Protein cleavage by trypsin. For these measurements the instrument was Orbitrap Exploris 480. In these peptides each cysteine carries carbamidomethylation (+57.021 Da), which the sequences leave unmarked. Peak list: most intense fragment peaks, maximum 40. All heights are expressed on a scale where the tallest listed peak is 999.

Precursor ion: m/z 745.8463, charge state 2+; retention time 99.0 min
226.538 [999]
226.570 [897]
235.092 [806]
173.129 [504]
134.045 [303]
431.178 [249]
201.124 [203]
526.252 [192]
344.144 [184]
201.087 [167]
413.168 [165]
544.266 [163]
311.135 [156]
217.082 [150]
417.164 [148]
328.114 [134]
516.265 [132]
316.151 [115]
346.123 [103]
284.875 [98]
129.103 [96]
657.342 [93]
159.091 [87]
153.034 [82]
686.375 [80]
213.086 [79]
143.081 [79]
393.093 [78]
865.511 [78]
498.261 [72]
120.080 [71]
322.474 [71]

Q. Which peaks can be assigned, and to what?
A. y_1 at 134.045, y_2 at 235.092, b_2 at 201.124, b_3 at 316.151, b_4 at 431.178, b_5 at 544.266, b_6 at 657.342, y_2-H2O at 217.082, y_3-H2O at 346.123, y_4-H2O at 417.164, b_4-H2O at 413.168, b_5-H2O at 526.252, a_2 at 173.129, a_5 at 516.265, int. AA at 143.081, int. AE at 201.087, int. LDD at 344.144

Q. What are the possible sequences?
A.
#1 SLDDLIEQAAAETD, almost certain

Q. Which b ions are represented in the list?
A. b2, b3, b4, b5 and b6.

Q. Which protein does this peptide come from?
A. Peptide ABC transporter substrate-binding protein (JM64_03080, A0A172T294, Fervidobacterium pennivorans), residues 544 to 557; the same sequence is also encoded elsewhere (other genes: 3).

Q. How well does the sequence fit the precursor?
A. The expected m/z is 745.8465, making the error -0.2 ppm.